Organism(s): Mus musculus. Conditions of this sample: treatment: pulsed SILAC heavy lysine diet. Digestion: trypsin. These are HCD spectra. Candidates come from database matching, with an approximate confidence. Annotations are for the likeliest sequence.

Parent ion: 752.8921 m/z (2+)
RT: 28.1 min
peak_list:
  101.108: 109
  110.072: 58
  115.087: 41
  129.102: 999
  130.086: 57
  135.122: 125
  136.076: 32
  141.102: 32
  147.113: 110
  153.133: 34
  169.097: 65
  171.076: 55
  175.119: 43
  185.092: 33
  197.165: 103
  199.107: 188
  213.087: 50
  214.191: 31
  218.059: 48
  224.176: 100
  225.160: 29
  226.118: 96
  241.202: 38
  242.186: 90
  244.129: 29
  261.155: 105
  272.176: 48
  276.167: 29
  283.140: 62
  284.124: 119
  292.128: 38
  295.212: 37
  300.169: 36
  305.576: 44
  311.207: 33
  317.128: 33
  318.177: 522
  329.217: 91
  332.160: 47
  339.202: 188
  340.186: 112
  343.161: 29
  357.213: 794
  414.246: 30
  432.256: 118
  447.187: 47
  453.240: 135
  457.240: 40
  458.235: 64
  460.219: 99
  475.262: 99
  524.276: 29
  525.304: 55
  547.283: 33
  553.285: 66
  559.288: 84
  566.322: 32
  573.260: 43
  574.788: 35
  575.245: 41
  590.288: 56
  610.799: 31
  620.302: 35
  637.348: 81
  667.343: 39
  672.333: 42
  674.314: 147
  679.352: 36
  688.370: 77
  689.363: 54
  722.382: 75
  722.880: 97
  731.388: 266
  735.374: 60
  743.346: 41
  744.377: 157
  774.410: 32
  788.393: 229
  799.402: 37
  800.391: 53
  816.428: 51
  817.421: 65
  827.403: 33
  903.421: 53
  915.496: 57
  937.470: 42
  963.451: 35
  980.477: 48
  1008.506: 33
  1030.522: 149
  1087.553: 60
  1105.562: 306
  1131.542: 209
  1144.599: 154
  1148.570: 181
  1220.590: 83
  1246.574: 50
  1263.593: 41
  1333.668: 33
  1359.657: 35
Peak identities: y1-H2O at 129.10, b3 at 357.21, y3 at 318.18, y10-NH3 at 1131.54, b3-H2O at 339.20, y10 at 1148.57, prec-NH3 2+ at 744.38, b9 at 1030.52, int(PAYQVD) at 674.31, int(DPA) at 284.12, b3-NH3 at 340.19, y1 at 147.11, a1 at 101.11, y2 at 261.16, b2-H2O at 224.18, y4 at 475.26, int(PAYQ) at 460.22, a3 at 329.22, b2 at 242.19, int(PAYQV) at 559.29, b6 at 688.37, int(PA) at 169.10, y7 at 817.42, y4-NH3 at 458.24, b8 at 915.50, y1-NH3 at 130.09, y5 at 590.29, b5 at 525.30, y6 at 689.36, y7-NH3 at 800.39, b7 at 816.43, y11-NH3 at 1246.57, int(DP) at 213.09, y8 at 980.48, int(PAY) at 332.16, int(DPAY) at 447.19, y5-NH3 at 573.26, y6-NH3 at 672.33, y11 at 1263.59, int(YQ) at 292.13, b7-NH3 at 799.40, y10 2+ at 574.79, y8-NH3 at 963.45, y12-NH3 at 1359.66, int(DP-CO) at 185.09, int(PA-CO) at 141.10, imm. Y at 136.08, a2 at 214.19, b2-NH3 at 225.16, y2-NH3 at 244.13, int(QVD) at 343.16
Top candidate: KLDPAYQVDR[Deamidated]GNK 0.90
Formula: C65H105N19O22 | Monoisotopic mass: 1503.7682 Da | Intensity explained: 63% | Cleavages seen: 10 of 12 | Protein match: Myosin-binding protein C, fast-type (Mybpc2, Q5XKE0) | Protein's organism: Mus musculus | Order not shown by the fragments: K1-L2, P4-A5